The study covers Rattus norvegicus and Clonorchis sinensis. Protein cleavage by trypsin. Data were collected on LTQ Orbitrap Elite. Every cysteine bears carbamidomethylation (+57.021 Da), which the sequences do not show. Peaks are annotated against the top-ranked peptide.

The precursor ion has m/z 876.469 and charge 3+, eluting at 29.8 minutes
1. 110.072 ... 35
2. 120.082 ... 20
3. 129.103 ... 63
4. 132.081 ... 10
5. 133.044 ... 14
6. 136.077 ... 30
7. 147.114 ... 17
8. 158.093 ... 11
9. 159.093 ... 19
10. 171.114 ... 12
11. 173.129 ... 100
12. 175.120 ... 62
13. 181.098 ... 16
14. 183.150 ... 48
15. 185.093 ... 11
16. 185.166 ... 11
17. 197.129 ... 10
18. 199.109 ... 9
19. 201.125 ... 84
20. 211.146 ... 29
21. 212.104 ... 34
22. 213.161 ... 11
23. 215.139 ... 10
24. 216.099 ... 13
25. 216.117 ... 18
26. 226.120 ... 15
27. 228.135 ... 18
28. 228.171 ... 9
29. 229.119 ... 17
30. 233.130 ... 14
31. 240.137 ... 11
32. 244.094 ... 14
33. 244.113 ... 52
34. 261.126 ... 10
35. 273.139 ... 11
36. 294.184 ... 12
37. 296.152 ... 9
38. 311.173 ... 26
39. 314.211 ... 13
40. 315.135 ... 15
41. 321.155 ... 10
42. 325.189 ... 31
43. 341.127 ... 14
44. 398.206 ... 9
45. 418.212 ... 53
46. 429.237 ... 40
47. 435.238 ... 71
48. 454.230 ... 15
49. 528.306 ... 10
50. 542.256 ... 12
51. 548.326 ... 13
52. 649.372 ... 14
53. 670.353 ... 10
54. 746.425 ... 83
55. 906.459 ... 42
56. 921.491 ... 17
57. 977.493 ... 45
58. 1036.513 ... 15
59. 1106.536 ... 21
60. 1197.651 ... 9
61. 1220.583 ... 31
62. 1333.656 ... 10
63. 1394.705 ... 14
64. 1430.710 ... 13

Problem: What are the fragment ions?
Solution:
m/z 133.04: immonium C(cam)
m/z 136.08: immonium Y
m/z 158.09: y_1-NH3
m/z 171.11: internal PT-CO
m/z 173.13: a_2
m/z 175.12: y_1
m/z 181.10: internal PT-H2O
m/z 183.15: internal PL-CO
m/z 185.09: internal SP
m/z 197.13: internal TL-H2O
m/z 199.11: internal PT
m/z 201.13: b_2
m/z 211.15: internal PL
m/z 212.10: internal PN
m/z 215.14: internal TL
m/z 216.10: internal NE-CO
m/z 228.14: internal LN
m/z 228.17: internal VK
m/z 229.12: internal ID
m/z 233.13: internal PY-CO
m/z 244.09: internal NE
m/z 261.13: internal PY
m/z 311.17: internal PNV
m/z 314.21: b_3
m/z 315.14: internal NEA
m/z 321.16: y_2-NH3
m/z 325.19: y_5++
m/z 398.21: internal PNVS
m/z 418.21: y_3-NH3
m/z 429.24: b_4
m/z 435.24: y_3
m/z 454.23: internal PLNE
m/z 528.31: b_5
m/z 542.26: internal PNVSGS
m/z 548.33: y_4
m/z 649.37: y_5
m/z 746.43: y_6
m/z 906.46: y_7
m/z 977.49: y_8
m/z 1106.54: y_9
m/z 1197.65: b_12
m/z 1220.58: y_10
m/z 1333.66: y_11
m/z 1430.71: y_12

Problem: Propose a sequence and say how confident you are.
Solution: {"SLIDVKPNVSGSPLNEACPTLPYR": "99%"}

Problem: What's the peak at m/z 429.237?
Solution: What appears at m/z 429.237 is b_4, namely the first 4 residues (SLID), charge 1+.